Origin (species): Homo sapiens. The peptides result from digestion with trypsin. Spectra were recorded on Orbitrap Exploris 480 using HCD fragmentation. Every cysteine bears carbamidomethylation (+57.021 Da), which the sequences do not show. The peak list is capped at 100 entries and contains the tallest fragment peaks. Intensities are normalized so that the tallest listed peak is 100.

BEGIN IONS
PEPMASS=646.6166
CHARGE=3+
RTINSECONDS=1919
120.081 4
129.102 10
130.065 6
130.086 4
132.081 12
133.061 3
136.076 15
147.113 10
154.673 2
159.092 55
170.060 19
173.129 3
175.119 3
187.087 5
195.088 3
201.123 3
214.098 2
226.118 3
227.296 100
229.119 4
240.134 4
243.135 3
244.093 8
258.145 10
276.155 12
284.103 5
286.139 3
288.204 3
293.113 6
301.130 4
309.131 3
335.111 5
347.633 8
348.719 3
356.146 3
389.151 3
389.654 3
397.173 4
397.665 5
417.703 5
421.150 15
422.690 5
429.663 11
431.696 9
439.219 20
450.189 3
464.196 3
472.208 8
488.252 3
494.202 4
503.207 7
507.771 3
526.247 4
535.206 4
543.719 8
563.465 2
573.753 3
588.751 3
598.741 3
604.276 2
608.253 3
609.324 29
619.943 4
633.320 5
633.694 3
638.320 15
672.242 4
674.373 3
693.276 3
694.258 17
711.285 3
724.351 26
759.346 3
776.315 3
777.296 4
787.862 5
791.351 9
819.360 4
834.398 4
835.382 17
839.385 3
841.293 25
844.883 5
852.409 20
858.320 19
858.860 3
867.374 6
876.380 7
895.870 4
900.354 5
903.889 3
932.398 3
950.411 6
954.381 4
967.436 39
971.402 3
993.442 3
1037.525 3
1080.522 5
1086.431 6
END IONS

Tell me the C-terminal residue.
Residue: lysine (K).

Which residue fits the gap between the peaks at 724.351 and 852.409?
The distance between the peaks is 128.058, which fits the residue mass of glutamine (Q), 128.059.

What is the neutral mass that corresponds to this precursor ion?
Subtract 1.00728 from the m/z and multiply the result by 3: 1936.828 Da.

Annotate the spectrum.
147.113 = y1 +K; 276.155 = y2 +E; 439.219 = y3 +Y; 609.324 = y5 +GL; 724.351 = y6 +D; 852.409 = y7 +Q; 967.436 = y8 +D; 1080.522 = y9 +I; 819.360 = y14++; 876.380 = y15++ +N; 301.130 = b2 +WN; 711.285 = b6; 356.146 = b6++; 858.320 = b7 +M(ox); 429.663 = b7++; 971.402 = b8 +I; 1086.431 = b9 +D; 543.719 = b9++; 129.102 = y1-H2O; 130.086 = y1-NH3; 258.145 = y2-H2O; 834.398 = y7-H2O; 835.382 = y7-NH3; 417.703 = y7-H2O++; 950.411 = y8-NH3; 867.374 = y15-H2O++; 284.103 = b2-NH3; 693.276 = b6-H2O; 694.258 = b6-NH3; 347.633 = b6-NH3++; 841.293 = b7-NH3; 421.150 = b7-NH3++; 954.381 = b8-NH3; 535.206 = b9-NH3++; 598.741 = b10-H2O++; 195.088 = int GH; 201.123 = int ID-CO; 229.119 = int ID; 244.093 = int DQ; 286.139 = int DGL; 293.113 = int YE; 309.131 = int NGH; 136.076 = immonium Y; 159.092 = immonium W

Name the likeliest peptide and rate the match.
WNGHTDM(ox)IDQDGLYEK
Confidence in the match: 99%

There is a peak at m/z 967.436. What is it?
The peak at m/z 967.436 is assigned to y8, which represents the last 8 residues (DQDGLYEK), charge 1+.